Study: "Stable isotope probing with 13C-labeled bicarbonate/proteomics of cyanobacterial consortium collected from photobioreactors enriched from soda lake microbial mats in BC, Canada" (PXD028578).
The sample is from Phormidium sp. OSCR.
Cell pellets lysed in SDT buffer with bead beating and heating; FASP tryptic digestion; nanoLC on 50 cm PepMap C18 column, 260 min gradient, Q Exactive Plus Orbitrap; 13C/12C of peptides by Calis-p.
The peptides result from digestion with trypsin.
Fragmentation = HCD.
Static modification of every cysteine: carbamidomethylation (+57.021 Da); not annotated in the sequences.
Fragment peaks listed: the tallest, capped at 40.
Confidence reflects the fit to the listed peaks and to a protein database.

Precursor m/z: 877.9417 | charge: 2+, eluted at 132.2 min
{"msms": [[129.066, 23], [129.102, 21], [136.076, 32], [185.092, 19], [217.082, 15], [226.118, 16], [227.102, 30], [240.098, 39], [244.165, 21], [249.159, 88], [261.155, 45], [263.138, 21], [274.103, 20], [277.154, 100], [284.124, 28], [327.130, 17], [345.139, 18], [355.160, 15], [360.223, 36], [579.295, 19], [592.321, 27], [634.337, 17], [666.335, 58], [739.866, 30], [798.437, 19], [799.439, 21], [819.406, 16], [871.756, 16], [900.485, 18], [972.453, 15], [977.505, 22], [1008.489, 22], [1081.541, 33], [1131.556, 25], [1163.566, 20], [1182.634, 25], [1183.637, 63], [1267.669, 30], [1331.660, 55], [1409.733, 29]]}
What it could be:
- LYFPADASQMTAVVNK - 0.90
PTMs: none
Molecular formula: C79H123N19O24S
Theoretical neutral mass: 1753.8709 Da
Error: -1.2 ppm
Intensity explained: 50%
Backbone bonds with an ion: 6 of 15
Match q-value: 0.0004
Ion assignments: 129.102 (y1-H2O) | 136.076 (imm Y) | 249.159 (a2) | 261.155 (y2) | 274.103 (internal-DAS) | 277.154 (b2) | 284.124 (internal-PAD) | 345.139 (internal-ADAS) | 355.160 (internal-PADA) | 360.223 (y3) | 666.335 (y13 2+) | 739.866 (y14 2+) | 977.505 (y9) | 1163.566 (y11) | 1331.660 (y13)